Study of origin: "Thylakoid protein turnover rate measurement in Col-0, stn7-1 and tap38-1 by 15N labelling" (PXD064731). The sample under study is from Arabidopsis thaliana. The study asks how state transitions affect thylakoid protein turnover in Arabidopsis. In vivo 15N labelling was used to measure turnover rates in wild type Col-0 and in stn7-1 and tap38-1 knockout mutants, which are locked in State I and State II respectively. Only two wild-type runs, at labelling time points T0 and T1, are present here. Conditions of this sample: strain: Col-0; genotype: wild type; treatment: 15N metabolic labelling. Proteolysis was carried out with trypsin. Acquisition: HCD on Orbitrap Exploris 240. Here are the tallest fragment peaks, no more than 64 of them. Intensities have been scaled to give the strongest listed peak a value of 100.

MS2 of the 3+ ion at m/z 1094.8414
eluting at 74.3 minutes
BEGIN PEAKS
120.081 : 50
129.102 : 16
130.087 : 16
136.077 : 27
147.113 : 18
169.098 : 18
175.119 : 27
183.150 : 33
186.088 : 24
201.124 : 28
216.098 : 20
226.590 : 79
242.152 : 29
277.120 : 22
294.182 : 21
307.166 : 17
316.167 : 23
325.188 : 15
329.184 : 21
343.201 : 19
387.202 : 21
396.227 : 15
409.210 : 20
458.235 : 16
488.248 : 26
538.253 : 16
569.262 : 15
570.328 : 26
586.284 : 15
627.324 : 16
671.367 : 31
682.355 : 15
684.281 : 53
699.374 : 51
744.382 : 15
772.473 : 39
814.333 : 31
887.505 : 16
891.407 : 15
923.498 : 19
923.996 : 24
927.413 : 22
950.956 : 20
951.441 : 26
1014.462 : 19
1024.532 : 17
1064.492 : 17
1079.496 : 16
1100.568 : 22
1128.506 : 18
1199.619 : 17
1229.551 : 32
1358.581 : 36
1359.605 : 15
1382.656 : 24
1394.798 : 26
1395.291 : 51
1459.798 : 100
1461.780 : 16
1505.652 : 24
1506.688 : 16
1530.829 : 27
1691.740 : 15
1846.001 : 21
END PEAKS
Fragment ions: 147.113 y1, 294.182 y2, 409.210 y3, 538.253 y4, 814.333 y6, 927.413 y7, 1014.462 y8, 1128.506 y9, 1229.551 y10, 1358.581 y11, 1505.652 y12, 950.956 y16++, 242.152 b3, 329.184 b4, 570.328 b6, 699.374 b7, 1024.532 b10, 1382.656 b13, 129.102 y1-H2O, 130.087 y1-NH3, 1064.492 y9-CH4SO, 682.355 b7-NH3, 396.227 int(PIGQ), 569.262 int(PDINE), 120.081 immonium F
Best match: AGLSQIEPDINEDPIGQFETNSIEM[Oxidation]EDFK (99%)
Modifications: oxidation on M25; Chemical formula: C141H216N34O54S; Error: +3.1 ppm; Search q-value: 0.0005; Precursor neutral mass: 3281.502 Da